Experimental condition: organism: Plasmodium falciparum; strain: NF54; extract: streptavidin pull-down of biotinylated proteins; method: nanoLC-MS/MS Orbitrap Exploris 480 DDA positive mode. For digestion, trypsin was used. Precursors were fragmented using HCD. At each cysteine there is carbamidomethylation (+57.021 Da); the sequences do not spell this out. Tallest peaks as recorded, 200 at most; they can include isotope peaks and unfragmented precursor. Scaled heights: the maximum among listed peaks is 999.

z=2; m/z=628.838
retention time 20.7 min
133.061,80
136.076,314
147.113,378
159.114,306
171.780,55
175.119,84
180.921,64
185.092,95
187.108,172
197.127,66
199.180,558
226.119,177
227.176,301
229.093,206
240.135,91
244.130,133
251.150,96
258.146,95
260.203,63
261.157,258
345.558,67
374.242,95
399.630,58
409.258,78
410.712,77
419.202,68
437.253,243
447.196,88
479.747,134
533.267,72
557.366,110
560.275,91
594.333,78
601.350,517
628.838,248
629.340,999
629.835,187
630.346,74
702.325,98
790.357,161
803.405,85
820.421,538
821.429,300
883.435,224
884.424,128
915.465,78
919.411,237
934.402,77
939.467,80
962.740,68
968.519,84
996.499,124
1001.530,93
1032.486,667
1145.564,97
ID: SVIHPEGYINK - secure
Explained intensity: 37%
Backbone bonds with an ion: 6 of 10
Measured neutral mass: 1255.661 Da
Order taken from the database: S1-V2, I3-H4, P5-E6, G7-Y8
Peaks accounted for:
- y7, 820.42
- y1, 147.11
- imm. Y, 136.08
- a2, 159.11
- y7 M+1, 821.43
- y2, 261.16
- p++, 628.84
- b4, 437.25
- b8, 883.44
- b2, 187.11
- y2-NH3, 244.13
- y3, 374.24
- PEGYI internal, 560.28
- y7-NH3, 803.41
- y8-H2O, 939.47
- y5, 594.33
- a4, 409.26
- y7++, 410.71